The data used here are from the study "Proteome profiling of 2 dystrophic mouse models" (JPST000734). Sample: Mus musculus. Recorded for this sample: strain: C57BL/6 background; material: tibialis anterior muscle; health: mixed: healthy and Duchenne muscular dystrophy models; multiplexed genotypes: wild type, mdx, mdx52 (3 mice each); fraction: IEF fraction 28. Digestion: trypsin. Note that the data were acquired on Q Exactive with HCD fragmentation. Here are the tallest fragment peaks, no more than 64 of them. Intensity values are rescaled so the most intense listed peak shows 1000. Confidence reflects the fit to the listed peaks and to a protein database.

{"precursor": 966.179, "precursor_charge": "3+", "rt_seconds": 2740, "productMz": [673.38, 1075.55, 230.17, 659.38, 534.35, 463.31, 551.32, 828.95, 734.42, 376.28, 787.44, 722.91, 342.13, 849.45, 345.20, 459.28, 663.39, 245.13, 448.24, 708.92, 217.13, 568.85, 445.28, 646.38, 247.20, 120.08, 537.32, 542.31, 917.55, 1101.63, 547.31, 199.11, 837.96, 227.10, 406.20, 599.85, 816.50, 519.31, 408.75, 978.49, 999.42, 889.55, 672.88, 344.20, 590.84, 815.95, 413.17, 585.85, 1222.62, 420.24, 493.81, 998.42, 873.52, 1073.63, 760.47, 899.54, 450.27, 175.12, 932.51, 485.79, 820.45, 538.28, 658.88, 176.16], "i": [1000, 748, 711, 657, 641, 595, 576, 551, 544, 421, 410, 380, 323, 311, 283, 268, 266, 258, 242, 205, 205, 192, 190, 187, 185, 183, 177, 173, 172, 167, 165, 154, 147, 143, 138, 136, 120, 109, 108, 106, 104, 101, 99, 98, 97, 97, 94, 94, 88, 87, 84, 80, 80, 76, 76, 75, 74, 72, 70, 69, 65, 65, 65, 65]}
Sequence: [TMT6plex]-DK[TMT6plex]NTPSPFVETFPEDAEASK[TMT6plex]
Confidence: 99%
Alternatives: none found
PTMs: a TMT 6/10/11-plex tag on the N-terminus, a TMT 6/10/11-plex tag on K2 and a TMT 6/10/11-plex tag on K20 | Chemical formula: C121[13C]12H205N26[15N]3O42 | Monoisotopic mass: 2895.5111 Da | Bond coverage: 17 of 19 | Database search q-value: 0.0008 | Source protein: Glutamate--cysteine ligase catalytic subunit (Gclc, P97494) | Residues: 210-229 | Taxon: Mus musculus | Observed mass: 2895.515 Da | Order taken from the database: K2-N3, P5-S6
Labelled peaks: y1 = 376.28, y2 = 463.31, y3 = 534.35, y4 = 663.39, y5 = 734.42, y6 = 849.45, y7 = 978.49, y8 = 1075.55, y8 2+ = 538.28, y9 = 1222.62, b1 = 345.20, b3 = 816.50, b3 2+ = 408.75, b4 = 917.55, b4 2+ = 459.28, b6 = 1101.63, b6 2+ = 551.32, b7 2+ = 599.85, b8 2+ = 673.38, b9 2+ = 722.91, b10 2+ = 787.44, b11 2+ = 837.96, b4-H2O = 899.54, b4-H2O 2+ = 450.27, b6-H2O 2+ = 542.31, b7-H2O 2+ = 590.84, b11-H2O 2+ = 828.95, a4 = 889.55, a6 = 1073.63, internal TP = 199.11, internal PF-CO = 217.13, internal PE = 227.10, internal PF = 245.13, internal PED = 342.13, internal PFV = 344.20, internal PEDA = 413.17, imm F = 120.08, tag ion = 230.17